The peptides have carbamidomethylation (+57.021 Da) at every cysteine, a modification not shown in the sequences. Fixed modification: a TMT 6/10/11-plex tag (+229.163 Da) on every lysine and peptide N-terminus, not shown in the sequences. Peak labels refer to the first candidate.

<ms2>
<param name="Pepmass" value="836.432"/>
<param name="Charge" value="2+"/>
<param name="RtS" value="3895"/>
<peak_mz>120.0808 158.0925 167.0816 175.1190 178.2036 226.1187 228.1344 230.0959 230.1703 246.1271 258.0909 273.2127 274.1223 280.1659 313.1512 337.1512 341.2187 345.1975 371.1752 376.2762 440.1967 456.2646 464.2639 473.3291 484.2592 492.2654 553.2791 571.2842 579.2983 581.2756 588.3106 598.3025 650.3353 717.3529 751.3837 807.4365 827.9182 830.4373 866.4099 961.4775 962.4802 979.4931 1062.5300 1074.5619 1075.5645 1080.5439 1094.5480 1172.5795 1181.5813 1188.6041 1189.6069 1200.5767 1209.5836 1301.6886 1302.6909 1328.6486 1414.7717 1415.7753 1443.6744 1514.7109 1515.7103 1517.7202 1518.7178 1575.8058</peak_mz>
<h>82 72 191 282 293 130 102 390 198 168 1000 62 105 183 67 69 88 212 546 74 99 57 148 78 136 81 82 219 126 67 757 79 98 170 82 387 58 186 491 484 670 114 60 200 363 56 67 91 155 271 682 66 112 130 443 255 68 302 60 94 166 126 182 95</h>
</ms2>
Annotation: 175.1190 [y1 +R], 464.2639 [y4 +FAA], 807.4365 [y7 +LTE], 345.1975 [b1 +D], 492.2654 [b2 +F], 579.2983 [b3 +S], 650.3353 [b4 +A], 751.3837 [b5 +T], 158.0925 [y1-NH3], 961.4775 [b7-NH3], 1062.5300 [b8-NH3], 827.9182 [prec-NH3++], 120.0808 [imm F], 230.1703 [tag ion]
Peptide: DFSATNLTEFAAR
Estimated probability: 99%
Modified residues: only the fixed ones
Elemental formula: C71[13C]4H115N18[15N]O24
Theoretical neutral mass: 1670.8467 Da
Intensity explained: 18%
Backbone bonds with an ion: 8 of 12
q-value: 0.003
Source protein: 3-ketoacyl-CoA thiolase, mitochondrial (Acaa2, Q3UKH3)
Organism: Mus musculus
Residues whose order the peaks leave open: L7-E9, F10-A12

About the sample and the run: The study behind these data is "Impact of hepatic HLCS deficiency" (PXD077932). Origin (species): Mus musculus. Conditions of this sample: run type: fraction series; material: liver; genotype: Hlcs floxed; time: 24 h fasted; tmt mix: eGFP-injected control and iCre-injected Hlcs liver knockout; fraction: 13. Protein digestion was performed with trypsin. The instrument was Orbitrap Fusion Lumos, and the fragmentation method was HCD.